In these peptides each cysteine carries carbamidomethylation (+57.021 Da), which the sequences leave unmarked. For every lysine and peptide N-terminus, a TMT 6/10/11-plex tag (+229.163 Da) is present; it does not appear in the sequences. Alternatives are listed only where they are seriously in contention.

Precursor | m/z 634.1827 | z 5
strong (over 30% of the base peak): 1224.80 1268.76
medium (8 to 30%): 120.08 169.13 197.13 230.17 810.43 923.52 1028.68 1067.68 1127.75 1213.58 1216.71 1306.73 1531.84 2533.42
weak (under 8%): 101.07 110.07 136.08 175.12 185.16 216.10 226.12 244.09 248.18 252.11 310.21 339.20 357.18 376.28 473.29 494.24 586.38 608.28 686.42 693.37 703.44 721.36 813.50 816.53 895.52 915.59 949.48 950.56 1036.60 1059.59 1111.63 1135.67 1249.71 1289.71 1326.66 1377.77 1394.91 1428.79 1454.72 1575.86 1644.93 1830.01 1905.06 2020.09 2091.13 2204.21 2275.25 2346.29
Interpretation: TPPDKKLEPISNDDLLVVEK, 60%
Neutral mass: 3165.877 Da
Ion assignments:
* 230.17 = cleaved tag
* 376.28 = y1
* 586.38 = y3-H2O
* 686.42 = y4-NH3
* 703.44 = y4
* 816.53 = y5

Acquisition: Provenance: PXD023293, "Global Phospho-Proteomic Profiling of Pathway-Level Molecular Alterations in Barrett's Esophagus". Sample species: Homo sapiens. Sample conditions: material: esophageal biopsy; multiplexed: Barrett's esophagus, paired adjacent normal and non-Barrett's control biopsies. Protein digestion was performed with trypsin. Measured on Q Exactive HF-X. Fragment peaks have been charge-reduced to 1+ wherever their charge could be determined.